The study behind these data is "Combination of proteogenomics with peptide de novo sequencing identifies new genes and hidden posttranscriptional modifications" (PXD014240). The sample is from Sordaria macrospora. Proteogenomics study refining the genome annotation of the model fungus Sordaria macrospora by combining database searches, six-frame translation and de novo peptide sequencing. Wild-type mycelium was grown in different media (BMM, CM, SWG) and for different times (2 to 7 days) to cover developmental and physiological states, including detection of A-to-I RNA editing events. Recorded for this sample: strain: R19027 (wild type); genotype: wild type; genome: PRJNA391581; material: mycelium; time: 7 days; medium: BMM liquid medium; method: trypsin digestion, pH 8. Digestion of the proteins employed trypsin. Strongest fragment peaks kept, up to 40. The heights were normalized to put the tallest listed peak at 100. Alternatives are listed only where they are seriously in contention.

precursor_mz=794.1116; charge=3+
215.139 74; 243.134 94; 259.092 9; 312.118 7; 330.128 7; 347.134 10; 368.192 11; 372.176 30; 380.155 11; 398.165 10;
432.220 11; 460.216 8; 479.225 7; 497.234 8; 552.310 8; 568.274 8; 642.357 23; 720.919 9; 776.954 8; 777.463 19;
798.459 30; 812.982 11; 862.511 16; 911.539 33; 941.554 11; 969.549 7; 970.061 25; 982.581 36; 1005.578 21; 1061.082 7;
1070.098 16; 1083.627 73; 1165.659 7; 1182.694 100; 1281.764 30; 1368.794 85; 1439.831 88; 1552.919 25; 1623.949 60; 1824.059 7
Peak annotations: a2 at 215.139 | b2 at 243.134 | EE internal at 259.092 | EEA-H2O internal at 312.118 | EEA internal at 330.128 | b3 at 372.176 | y5 at 432.220 | y7 at 642.357 | y16++ at 776.954 | y8 at 798.459 | y9 at 911.539 | y10 at 982.581 | y23-NH3++ at 1061.082 | y11 at 1083.627 | y12-NH3 at 1165.659 | y12 at 1182.694 | y13 at 1281.764 | y14 at 1368.794 | y15 at 1439.831 | y16 at 1552.919 | y17 at 1623.949 | y19 at 1824.059
Possible peptides:
1) LEEAGGTVALASVVTAIRPLGGNGK - near certain, 99%
Mods: none; Formula: C103H178N30O34; Matched intensity: 80%; Cleavages seen: 15 of 24; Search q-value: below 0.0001; Order taken from the database: L1-E2, A4-G6, T7-V8, P19-L20, G21-K25